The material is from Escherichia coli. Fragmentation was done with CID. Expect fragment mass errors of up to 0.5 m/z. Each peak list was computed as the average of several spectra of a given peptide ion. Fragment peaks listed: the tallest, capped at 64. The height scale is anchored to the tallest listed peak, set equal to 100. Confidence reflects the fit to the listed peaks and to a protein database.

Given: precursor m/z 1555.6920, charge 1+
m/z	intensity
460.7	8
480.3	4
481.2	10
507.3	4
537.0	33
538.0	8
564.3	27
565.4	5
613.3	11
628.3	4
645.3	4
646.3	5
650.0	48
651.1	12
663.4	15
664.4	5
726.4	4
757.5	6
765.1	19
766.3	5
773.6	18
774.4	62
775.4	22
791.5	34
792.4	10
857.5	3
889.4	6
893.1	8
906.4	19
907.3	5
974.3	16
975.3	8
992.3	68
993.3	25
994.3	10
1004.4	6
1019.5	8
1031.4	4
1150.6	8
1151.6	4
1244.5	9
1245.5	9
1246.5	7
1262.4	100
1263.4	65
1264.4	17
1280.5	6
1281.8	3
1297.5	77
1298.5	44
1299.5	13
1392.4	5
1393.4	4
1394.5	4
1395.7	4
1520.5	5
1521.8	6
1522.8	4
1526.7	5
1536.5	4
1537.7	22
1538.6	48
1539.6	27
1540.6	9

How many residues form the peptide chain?
It has 13 residues.

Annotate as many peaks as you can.
1262.4 b11, 1297.5 y11, 992.3 b8, 1263.4 b11 M+1, 774.4 y7-NH3, 650.0 b5, 1538.6 precursor-NH3, 1298.5 y11 M+1, 791.5 y7, 537.0 b4, 564.3 y5, 993.3 b8 M+1, 1537.7 precursor-H2O, 775.4 y7-NH3 M+1, 906.4 y8, 765.1 b6, 974.3 b8-H2O, 663.4 y6, 651.1 b5 M+1, 792.4 y7 M+1, 1244.5 b11-H2O, 975.3 b8-H2O M+1, 1150.6 y10, 538.0 b4 M+1, 1019.5 y9, 907.3 y8 M+1, 565.4 y5 M+1, 664.4 y6 M+1, 1151.6 y10 M+1, 1031.4 b9-H2O

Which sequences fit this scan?
* C[Pyro-carbamidomethyl]DFMLDQVGNVFK [very high, 99%]

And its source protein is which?
Ribonuclease R (rnr, P21499), residues 636 to 648.

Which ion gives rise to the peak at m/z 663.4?
m/z 663.4 represents y6, namely the last 6 residues (VGNVFK), charge 1+.

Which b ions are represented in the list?
b4, b5, b6, b8 and b11.